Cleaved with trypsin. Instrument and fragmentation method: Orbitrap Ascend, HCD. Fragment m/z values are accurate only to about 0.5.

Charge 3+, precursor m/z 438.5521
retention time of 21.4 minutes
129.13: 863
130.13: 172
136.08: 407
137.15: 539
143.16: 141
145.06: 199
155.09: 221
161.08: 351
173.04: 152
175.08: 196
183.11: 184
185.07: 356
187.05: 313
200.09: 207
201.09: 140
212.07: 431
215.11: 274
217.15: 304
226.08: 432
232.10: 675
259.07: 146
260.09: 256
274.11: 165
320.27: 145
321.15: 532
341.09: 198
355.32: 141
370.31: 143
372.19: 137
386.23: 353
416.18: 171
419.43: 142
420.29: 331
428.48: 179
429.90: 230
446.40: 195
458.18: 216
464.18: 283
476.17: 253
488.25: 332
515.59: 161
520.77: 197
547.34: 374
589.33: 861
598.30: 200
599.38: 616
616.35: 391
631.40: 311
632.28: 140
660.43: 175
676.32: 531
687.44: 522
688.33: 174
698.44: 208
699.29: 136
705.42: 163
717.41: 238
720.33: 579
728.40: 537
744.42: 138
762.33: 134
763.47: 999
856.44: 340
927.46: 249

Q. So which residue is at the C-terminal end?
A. Arginine [R].

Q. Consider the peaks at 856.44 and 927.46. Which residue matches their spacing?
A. Observed 71.02, residue mass 71.04, matched to alanine (A).

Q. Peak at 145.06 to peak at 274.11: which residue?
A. The gap equals 129.05 and corresponds to glutamate (E), which has a residue mass of 129.04.

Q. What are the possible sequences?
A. SGELAQEYDK(+8)R(+10)
Match probability: 99%

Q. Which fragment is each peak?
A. Imm-Y (136.08), b2 (145.06), y1 (185.07), b3 (274.11), y2 (321.15), b5 (458.18), y7 2+ (464.18), b9-H2O 2+ (488.25), y8 2+ (520.77), y4 (599.38), y5 (728.40), y6 (856.44), y7 (927.46)

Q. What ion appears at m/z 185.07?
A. Ion y1 is the peak at m/z 185.07: the last residue (R), charge 1+.

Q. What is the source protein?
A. Structural maintenance of chromosomes protein 1A (SMC1A, Q14683), residues 161 to 171.

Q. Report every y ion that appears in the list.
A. y1, y2, y4, y5, y6, y7 and y8.

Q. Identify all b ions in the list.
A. b2, b3 and b5.